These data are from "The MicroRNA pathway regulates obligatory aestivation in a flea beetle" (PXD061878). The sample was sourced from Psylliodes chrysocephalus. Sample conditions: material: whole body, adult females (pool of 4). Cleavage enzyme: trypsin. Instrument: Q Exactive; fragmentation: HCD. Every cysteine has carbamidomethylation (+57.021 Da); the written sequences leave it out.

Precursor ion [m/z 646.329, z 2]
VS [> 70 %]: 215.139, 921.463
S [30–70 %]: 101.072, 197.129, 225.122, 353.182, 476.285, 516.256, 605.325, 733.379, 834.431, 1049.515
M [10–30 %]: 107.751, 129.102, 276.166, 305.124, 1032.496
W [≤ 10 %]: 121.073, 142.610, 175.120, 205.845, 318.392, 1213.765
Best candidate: EIQSTQETVTR (99%)
Chemical formula: C52H90N16O22
Monoisotopic mass: 1290.6416 Da
Share of listed intensity explained: 85%
Protein: Lamin (PSYICH_LOCUS3194, A0A9P0CK42)
Location: 62-72
Species: Psylliodes chrysocephalus
Observed mass: 1290.643 Da
Order taken from the database: E1-I2, T8-V9
Peaks accounted for: a2 (215.14) | y8 (921.46) | b3-18 (353.18) | y7 (834.43) | y9-18^2 (516.26) | y6 (733.38) | y9 (1049.52) | Imm-Q (101.07) | b2-18 (225.12) | y4 (476.29) | y5 (605.33) | y2 (276.17) | y9-17 (1032.50) | y1 (175.12)